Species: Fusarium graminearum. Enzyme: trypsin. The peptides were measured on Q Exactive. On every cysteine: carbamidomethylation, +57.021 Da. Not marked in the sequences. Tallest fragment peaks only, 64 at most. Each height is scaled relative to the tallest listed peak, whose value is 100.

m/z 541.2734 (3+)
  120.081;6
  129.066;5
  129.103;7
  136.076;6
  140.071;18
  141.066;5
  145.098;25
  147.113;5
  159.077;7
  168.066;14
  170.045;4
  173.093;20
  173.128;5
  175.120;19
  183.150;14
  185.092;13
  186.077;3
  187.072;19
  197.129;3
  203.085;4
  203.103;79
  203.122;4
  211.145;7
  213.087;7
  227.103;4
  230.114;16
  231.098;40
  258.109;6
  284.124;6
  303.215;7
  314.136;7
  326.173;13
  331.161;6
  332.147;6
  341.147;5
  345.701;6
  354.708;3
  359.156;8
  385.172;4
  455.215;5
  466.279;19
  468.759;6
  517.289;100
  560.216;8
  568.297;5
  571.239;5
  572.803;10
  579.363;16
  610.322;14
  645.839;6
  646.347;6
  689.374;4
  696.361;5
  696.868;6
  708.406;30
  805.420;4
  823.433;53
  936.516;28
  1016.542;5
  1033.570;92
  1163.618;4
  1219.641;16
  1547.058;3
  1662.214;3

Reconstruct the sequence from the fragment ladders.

The precursor has m/z 541.2734 and charge 3+, which gives a neutral mass of 1620.798 Da.

y fragments, read from the C-terminus, starting with one water and one proton (19.018):
y1 175.120: +156.102 = R
y2 303.215: +128.095 = K
y3 466.279: +163.064 = Y
y4 579.363: +113.084 = L/I
y5 708.406: +129.043 = E
y6 823.433: +115.027 = D
y7 936.516: +113.083 = L/I
y8 1033.570: +97.054 = P
y(n) 1219.641: +186.071 = possibly W, or A + D, or E + G
From the final y ion to the full peptide (MH+): 402.16 = residues left unassigned

For the b series, read from the N-terminus and start from a proton (1.007):
b2 231.098: +230.091 = possibly E + T, or M + V
b3 332.147: +101.049 = T

Joining the ladders at b 332.147 and y 1219.641: 71.02 = A

From these steps alone: [gap 230.091]TA[gap 186.071]PLDELYKR. Leu and Ile weigh the same, so both are written L.

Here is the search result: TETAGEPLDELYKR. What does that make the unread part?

The gap of 230.091 is TE, calculated 230.090.
The gap of 186.071 is GE, calculated 186.064.
Total: 1620.800 Da calculated, 1620.798 Da from the precursor.

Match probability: 0.99
Peak labels: internal AG (129.066), imm(Y) (136.076), internal TA-CO (145.098), internal GE-CO (159.077), internal TA (173.093), y1+ (175.120), internal PL-CO (183.150), internal GE (187.072), a2+ (203.103), internal PL (211.145), b2-H2O+ (213.087), internal EP (227.103), internal TAG (230.114), b2+ (231.098), internal AGE (258.109), internal GEP (284.124), y2+ (303.215), b3-H2O+ (314.136), internal PLD (326.173), b3+ (332.147), y5-H2O++ (345.701), y5++ (354.708), internal ETAG (359.156), b4-H2O+ (385.172), internal EPLD (455.215), y3+ (466.279), y7++ (468.759), y8++ (517.289), internal PLDEL (568.297), b6-H2O+ (571.239), y9-H2O++ (572.803), y4+ (579.363), y10++ (610.322), y11++ (645.839), y11++ isotope (646.347), y12++ (696.361), y12++ isotope (696.868), y5+ (708.406), y6-H2O+ (805.420), y6+ (823.433), y7+ (936.516), y8-NH3+ (1016.542), y8+ (1033.570), y10+ (1219.641)